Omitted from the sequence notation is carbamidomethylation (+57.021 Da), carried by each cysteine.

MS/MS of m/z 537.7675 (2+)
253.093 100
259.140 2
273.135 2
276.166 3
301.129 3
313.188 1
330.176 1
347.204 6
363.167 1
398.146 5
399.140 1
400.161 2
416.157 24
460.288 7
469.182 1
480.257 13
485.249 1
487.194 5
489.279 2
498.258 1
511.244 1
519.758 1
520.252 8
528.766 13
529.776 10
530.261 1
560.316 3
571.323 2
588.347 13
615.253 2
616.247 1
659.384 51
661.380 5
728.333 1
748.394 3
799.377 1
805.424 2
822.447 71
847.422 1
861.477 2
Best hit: DHYAQLATR, confident, 99%
Modifications: none
Chemical formula: C46H71N15O15
Calculated mass: 1073.5254 Da
Precursor error: -4.6 ppm
Share of listed intensity explained: 88%
Bond coverage: 7 of 8
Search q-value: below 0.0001
Interpreted peaks: 253.093 (b2) | 259.140 (y2-NH3) | 273.135 (internal HY-CO) | 276.166 (y2) | 301.129 (internal HY) | 313.188 (internal AQL) | 330.176 (y3-NH3) | 347.204 (y3) | 363.167 (internal YAQ) | 398.146 (b3-H2O) | 416.157 (b3) | 460.288 (y4) | 469.182 (b4-H2O) | 480.257 (y8^2) | 487.194 (b4) | 528.766 (precursor-H2O^2) | 571.323 (y5-NH3) | 588.347 (y5) | 615.253 (b5) | 659.384 (y6) | 728.333 (b6) | 799.377 (b7) | 805.424 (y7-NH3) | 822.447 (y7)

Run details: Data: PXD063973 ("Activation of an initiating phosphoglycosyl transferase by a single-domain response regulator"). Sample origin: Myxococcus xanthus DK 1622. Sample details: strain: DK1622 background; material: cells. Digestion enzyme: trypsin. The fragmentation method was HCD, and the measurements were made on Orbitrap Exploris 480.